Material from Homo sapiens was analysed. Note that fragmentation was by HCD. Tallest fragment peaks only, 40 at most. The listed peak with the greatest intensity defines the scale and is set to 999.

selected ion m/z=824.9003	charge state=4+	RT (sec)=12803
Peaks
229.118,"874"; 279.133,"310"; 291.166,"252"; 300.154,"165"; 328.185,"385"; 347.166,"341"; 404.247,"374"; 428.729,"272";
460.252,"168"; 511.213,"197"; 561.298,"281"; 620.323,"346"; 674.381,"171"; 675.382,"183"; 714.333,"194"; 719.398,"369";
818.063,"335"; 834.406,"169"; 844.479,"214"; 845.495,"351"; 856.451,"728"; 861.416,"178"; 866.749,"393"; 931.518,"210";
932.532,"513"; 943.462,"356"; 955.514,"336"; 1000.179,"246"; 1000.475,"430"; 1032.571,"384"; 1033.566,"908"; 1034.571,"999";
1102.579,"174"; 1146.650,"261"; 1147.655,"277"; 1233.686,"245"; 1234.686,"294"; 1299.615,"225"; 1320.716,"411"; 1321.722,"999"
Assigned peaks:
291.166 y3
404.247 y4
620.323 y6
719.398 y7
856.451 y8
428.729 y8^2
955.514 y9
1102.579 y10
1299.615 y23^2
866.749 y23^3
300.154 b3
Candidates, best first:
1) VAEGENVFGVC[Carbamidomethyl]HIFASFNDTFVHVTDLSGK, 90%
PTMs: carbamidomethylation on C11; Chemical formula: C148H218N38O46S; Precursor error: +3.4 ppm; Matched intensity: 25%; Backbone bonds with an ion: 9 of 29; Protein's organism: Homo sapiens; Precursor neutral mass: 3295.572 Da; Order taken from the database: V1-E3, G4-V7, F8-T20, T25-D26, S28-K30